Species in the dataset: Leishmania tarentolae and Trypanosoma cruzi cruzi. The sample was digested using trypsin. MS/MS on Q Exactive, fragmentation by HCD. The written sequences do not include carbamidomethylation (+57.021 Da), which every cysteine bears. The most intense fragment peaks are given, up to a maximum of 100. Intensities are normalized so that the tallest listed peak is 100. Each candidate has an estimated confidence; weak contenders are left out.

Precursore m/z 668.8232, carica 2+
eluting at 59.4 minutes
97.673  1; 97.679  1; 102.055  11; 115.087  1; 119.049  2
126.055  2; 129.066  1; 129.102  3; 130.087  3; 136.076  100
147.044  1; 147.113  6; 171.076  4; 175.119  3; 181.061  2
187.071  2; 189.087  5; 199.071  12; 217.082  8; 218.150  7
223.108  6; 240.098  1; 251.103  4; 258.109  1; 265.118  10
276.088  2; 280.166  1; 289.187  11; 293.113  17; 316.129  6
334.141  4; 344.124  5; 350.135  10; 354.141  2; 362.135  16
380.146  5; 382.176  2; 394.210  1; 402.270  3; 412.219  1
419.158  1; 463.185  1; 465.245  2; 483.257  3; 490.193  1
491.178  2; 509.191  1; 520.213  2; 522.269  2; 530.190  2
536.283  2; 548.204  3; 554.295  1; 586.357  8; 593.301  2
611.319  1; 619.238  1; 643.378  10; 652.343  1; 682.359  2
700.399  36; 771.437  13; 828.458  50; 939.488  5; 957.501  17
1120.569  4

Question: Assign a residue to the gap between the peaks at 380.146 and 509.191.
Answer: The match is glutamate (E): gap 129.045, residue mass 129.043.

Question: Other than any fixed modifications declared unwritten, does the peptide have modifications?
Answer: Nope.

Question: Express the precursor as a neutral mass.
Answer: Multiplying (m/z − 1.00728) by 2 gives a neutral mass of 1335.632 Da.

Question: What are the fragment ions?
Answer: a1+ (102.06), int. GA (129.07), y1-H2O+ (129.10), y1-NH3+ (130.09), imm. Y (136.08), y1+ (147.11), int. EG (187.07), a2+ (189.09), b2-H2O+ (199.07), b2+ (217.08), y2+ (218.15), int. SY-CO (223.11), int. EGA-H2O (240.10), int. SY (251.10), int. EGA (258.11), int. YE-CO (265.12), y3+ (289.19), int. YE (293.11), int. YEG (350.14), b3-H2O+ (362.14), b3+ (380.15), y4+ (402.27), b4-H2O+ (491.18), b4+ (509.19), b5-H2O+ (548.20), y6+ (586.36), b6-H2O+ (619.24), y7+ (643.38), y8+ (700.40), y9+ (771.44), y10+ (828.46), y11-H2O+ (939.49), y11+ (957.50), y12+ (1120.57)

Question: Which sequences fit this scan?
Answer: ESYEGAGGPSLAAK (confident)